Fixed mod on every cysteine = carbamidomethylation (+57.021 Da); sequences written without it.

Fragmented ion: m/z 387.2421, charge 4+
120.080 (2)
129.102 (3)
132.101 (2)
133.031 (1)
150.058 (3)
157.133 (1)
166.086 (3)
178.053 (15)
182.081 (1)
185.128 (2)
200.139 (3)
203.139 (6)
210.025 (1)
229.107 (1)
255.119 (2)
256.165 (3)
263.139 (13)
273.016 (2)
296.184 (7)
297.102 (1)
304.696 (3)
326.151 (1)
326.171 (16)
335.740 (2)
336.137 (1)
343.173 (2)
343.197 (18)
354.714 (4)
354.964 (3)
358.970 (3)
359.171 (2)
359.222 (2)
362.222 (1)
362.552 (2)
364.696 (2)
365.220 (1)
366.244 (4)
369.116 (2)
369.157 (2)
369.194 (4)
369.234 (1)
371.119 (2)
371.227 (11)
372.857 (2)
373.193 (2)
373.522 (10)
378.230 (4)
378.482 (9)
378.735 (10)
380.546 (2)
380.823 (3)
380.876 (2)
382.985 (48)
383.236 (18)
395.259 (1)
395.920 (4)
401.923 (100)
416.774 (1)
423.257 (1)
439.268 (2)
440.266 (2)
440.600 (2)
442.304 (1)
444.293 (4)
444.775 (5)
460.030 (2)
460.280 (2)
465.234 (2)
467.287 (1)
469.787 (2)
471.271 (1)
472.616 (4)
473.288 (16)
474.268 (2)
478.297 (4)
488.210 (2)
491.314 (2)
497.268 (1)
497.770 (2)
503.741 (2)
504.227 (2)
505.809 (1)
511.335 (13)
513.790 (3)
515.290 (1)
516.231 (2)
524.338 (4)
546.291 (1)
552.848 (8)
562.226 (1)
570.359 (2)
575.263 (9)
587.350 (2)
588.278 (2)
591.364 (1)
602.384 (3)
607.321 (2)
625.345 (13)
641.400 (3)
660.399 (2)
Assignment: KVDVGSKIKFGRVL
ID confidence: very strong
Modified residues: none
Formula: C71H124N20O18
Calculated monoisotopic mass: 1544.9402 Da
Error: -0.6 ppm
Explained intensity: 51%
Bonds covered: 10 of 13
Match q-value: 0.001
Protein match: Uncharacterized protein (CHLRE_06g299000v5, A8IP00)
Residues: 102-115
Organism: Chlamydomonas reinhardtii
Observed mass: 1544.939 Da
Order not fixed by the main ion series: S6-K7, I8-K9, G11-R12
Matched peaks: immonium F (120.080) | y1 (132.101) | y5++ (296.184) | b3-NH3 (326.171) | b3 (343.197) | parent-NH3++++ (382.985) | parent-NH3++++ 13C (383.236) | y11+++ (401.923) | y7++ (416.774) | b12+++ (439.268) | y12+++ (440.266) | y12+++ 13C (440.600) | y4 (444.293) | b9-NH3++ (469.787) | y13+++ (473.288) | b9++ (478.297) | y9++ (524.338) | y10++ (552.848) | y5 (591.364) | y11++ (602.384)

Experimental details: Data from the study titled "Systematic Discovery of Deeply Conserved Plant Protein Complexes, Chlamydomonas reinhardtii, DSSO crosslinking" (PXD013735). organism=Chlamydomonas reinhardtii. The protease used was chymotrypsin. Run on Orbitrap Fusion Lumos, fragmented with CID.